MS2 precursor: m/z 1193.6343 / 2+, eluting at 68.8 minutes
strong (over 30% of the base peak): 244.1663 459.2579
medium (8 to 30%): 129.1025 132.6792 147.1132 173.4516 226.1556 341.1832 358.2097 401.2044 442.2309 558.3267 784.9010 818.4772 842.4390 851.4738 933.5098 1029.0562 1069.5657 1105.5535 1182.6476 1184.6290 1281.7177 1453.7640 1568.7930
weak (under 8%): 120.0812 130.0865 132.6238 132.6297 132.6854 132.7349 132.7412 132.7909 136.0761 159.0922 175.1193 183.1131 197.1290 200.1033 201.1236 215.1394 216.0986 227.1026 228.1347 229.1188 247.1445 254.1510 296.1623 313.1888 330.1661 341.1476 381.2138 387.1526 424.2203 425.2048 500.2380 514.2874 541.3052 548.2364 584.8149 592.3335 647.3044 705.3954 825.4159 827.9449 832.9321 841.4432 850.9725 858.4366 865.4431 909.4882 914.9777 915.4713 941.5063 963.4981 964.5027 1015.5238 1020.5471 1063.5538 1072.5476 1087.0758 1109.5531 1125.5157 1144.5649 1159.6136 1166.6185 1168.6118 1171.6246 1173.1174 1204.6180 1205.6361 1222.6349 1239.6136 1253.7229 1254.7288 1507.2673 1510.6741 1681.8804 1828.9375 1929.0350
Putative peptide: LTDAIGDRVQLVGDDLFVTNPK
How sure: 99%
Modifications: none
Explained intensity: 72%
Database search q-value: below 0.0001
Order not shown by the fragments: L1-T2, G6-D7, G13-D14
Peak identities: {"y_2": 244.1663, "y_4": 459.2579, "y_3": 358.2097, "y_19++": 1029.0562, "y_3-NH3": 341.1832, "y_2-H2O": 226.1556, "b_12": 1281.7177, "y_4-NH3": 442.2309, "precursor-H2O++": 1184.6290, "y_5": 558.3267, "y_7": 818.4772, "y_1-H2O": 129.1025, "b_4": 401.2044, "y_1": 147.1132, "y_10": 1105.5535, "b_15": 1568.7930, "b_14": 1453.7640, "b_15++": 784.9010, "y_8": 933.5098, "b_11": 1182.6476, "b_10": 1069.5657, "b_8": 842.4390, "imm F": 120.0812, "int. VT": 201.1236, "y_15++": 850.9725, "y_6": 705.3954, "b_16": 1681.8804, "b_16++": 841.4432, "b_5": 514.2874, "b_3": 330.1661, "b_9": 941.5063, "int. TN": 216.0986, "b_17++ M+1": 915.4713, "b_17": 1828.9375, "b_16-NH3++": 832.9321, "y_11": 1204.6180, "int. FV": 247.1445, "int. DL": 229.1188, "b_2": 215.1394, "int. VGDD": 387.1526, "b_18++": 964.5027, "int. VQ": 228.1347, "a_12 M+1": 1254.7288, "a_12": 1253.7229, "b_8-NH3": 825.4159, "y_19-NH3++": 1020.5471, "y_1-NH3": 130.0865, "b_20-NH3++": 1063.5538, "int. VT-H2O": 183.1131, "b_17++": 914.9777, "b_2-H2O": 197.1290}

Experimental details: The sample: organism: mouse cecal microbiota; treatment: 100% U-13C glucose labelling; medium: deoxygenated M9 medium with 0.3 g/L sodium thioglycolate; setting: anaerobic incubation. Digestion enzyme: trypsin. Acquired on Orbitrap Fusion Lumos with HCD.